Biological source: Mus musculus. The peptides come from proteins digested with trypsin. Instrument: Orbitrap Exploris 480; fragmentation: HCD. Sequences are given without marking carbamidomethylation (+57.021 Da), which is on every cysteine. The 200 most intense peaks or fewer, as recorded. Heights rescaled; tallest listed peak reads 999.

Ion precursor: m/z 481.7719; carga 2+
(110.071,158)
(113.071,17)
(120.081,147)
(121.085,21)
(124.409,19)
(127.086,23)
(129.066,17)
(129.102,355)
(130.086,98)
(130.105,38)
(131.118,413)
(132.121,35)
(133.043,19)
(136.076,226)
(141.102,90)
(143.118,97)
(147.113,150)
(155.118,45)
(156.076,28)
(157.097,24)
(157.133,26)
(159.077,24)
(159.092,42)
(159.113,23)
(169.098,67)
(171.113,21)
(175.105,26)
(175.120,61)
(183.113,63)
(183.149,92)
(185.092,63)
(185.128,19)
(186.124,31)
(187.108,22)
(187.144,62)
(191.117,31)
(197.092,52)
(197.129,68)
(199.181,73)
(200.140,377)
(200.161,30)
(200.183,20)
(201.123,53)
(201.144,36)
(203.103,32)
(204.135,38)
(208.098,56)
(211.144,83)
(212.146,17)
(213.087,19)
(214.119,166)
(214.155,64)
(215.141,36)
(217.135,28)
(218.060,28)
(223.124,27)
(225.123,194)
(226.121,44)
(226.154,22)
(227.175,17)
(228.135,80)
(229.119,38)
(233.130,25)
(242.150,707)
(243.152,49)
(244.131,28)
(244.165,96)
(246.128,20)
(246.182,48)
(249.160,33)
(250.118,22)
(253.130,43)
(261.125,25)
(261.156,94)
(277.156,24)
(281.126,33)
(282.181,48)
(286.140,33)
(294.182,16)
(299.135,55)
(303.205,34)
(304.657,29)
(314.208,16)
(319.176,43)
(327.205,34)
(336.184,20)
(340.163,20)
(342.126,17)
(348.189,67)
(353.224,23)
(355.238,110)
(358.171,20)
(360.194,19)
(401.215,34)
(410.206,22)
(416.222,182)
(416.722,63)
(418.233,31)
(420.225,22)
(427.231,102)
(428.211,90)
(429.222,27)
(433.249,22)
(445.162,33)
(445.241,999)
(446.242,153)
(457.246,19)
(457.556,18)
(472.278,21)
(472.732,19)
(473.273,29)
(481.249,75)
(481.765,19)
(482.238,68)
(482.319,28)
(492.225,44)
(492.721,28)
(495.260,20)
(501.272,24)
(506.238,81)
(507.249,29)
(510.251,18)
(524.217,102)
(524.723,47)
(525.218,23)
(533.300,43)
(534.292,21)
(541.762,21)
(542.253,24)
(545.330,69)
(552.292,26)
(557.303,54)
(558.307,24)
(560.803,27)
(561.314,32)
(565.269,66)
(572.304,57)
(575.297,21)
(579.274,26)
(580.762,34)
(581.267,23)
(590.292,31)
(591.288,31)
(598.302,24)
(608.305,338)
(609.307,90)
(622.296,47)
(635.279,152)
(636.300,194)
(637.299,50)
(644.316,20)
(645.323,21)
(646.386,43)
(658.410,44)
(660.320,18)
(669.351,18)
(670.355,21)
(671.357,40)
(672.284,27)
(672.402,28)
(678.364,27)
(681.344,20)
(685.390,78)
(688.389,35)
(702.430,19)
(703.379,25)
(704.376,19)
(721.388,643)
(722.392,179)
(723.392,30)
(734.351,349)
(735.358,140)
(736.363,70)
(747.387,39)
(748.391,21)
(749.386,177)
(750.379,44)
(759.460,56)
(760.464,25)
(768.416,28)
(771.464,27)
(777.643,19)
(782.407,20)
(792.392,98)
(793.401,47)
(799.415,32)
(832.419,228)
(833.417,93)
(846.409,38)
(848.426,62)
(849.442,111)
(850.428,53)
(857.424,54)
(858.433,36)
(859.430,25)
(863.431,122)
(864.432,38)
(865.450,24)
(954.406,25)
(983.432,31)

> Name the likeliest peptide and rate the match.
LQLYPSNK (prob. 99%)

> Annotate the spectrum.
147.113: y1, 261.156: y2, 348.189: y3, 445.241: y4, 223.124: y4^2+, 608.305: y5, 304.657: y5^2+, 721.388: y6, 849.442: y7, 242.150: b2, 355.238: b3, 129.102: y1-18, 130.086: y1-17, 244.131: y2-17, 427.231: y4-18, 428.211: y4-17, 214.119: y4-18^2+, 590.292: y5-18, 703.379: y6-18, 832.419: y7-17, 416.222: y7-18^2+, 225.123: b2-17, 501.272: b4-17, 214.155: a2, 157.097: internal PS-28, 185.092: internal PS, 233.130: internal YP-28, 249.160: internal LY-28, 261.125: internal YP, 277.156: internal LY, 281.126: internal PSN-18, 299.135: internal PSN, 136.076: Y immonium, 130.105: y1-18 iso1, 243.152: b2 iso1, 416.722: y7-18^2+ iso1, 446.242: y4 iso1, 609.307: y5 iso1, 704.376: y6-18 iso1, 722.392: y6 iso1, 723.392: y6 iso2, 833.417: y7-17 iso1